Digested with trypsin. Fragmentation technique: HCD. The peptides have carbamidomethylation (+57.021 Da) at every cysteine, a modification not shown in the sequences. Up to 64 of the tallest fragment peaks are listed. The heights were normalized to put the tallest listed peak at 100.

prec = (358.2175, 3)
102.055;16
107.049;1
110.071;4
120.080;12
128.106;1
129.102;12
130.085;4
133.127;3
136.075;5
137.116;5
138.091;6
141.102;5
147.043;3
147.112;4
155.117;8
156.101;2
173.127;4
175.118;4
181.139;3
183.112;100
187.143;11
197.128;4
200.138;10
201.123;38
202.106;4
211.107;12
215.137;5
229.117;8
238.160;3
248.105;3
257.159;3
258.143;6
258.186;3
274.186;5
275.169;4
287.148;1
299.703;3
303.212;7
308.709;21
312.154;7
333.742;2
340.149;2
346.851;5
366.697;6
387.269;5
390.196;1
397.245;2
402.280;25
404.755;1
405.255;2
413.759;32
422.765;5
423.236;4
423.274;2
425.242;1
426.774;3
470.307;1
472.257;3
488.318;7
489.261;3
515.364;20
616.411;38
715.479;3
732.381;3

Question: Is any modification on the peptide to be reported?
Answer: No modification to report.

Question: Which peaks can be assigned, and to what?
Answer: 201.12 a2 | 616.41 y5 | 413.76 y7-H2O(2+) | 402.28 y3 | 308.71 y5(2+) | 515.36 y4 | 102.06 a1 | 211.11 b2-H2O | 129.10 y1-H2O | 187.14 internal TL-CO | 229.12 b2 | 303.21 y2 | 215.14 internal TL | 422.77 y7(2+) | 130.09 y1-NH3 | 147.11 y1 | 197.13 internal TL-H2O | 258.19 y4(2+) | 715.48 y6 | 299.70 y5-H2O(2+) | 340.15 b3-H2O | 470.31 internal TLVR

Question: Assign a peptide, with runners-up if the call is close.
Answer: EVEVTLVRK
Certainty: 99%

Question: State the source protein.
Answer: Msx2-interacting protein (SPEN, Q96T58), residues 2320 to 2328.

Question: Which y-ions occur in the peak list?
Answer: y1, y2, y3, y4, y5, y6 and y7.

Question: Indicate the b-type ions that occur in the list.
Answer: b2.